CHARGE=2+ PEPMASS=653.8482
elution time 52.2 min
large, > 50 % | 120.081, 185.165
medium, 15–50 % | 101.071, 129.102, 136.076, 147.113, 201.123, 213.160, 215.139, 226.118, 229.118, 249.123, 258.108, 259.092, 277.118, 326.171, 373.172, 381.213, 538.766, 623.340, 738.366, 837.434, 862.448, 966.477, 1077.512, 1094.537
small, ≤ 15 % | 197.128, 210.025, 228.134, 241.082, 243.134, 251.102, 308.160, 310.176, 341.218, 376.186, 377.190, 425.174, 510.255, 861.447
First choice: IVQEVDLEAYK
Confidence: high
Other possibilities: n/a
Intensity explained: 63% | Source protein: Inosine/uridine-preferring nucleoside hydrolase domain-containing protein (PLOB_00019570, A0ABN8NJ25) | Protein positions: 298-308 | Order taken from the database: I1-V2
Fragment ions:
147.113	y1
310.176	y2
381.213	y3
510.255	y4
623.340	y5
738.366	y6
837.434	y7
966.477	y8
1094.537	y9
213.160	b2
341.218	b3
129.102	y1-H2O
1077.512	y9-NH3
538.766	y9-H2O 2+
185.165	a2
201.123	internal-EV-CO
215.139	internal-LE-CO
228.134	internal-VQ
229.118	internal-EV
243.134	internal-LE
258.108	internal-QE
101.071	Q immonium
136.076	Y immonium

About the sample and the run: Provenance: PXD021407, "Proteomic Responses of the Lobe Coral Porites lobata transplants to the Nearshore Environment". Sampled organism(s): Porites lobata. Reciprocal transplant experiment with lobe coral colonies from a polluted nearshore site and a less polluted offshore site, testing whether the populations are locally adapted. Fragments of three colonies per population were back- or cross-transplanted for 30 days (4 origin-by-site treatments) and the coral host proteome was compared. Conditions of this sample: material: coral fragment; extract: host S9 post-mitochondrial protein fraction, tryptic digest. Digestion was done with trypsin. Instrument: Q Exactive; fragmentation: HCD.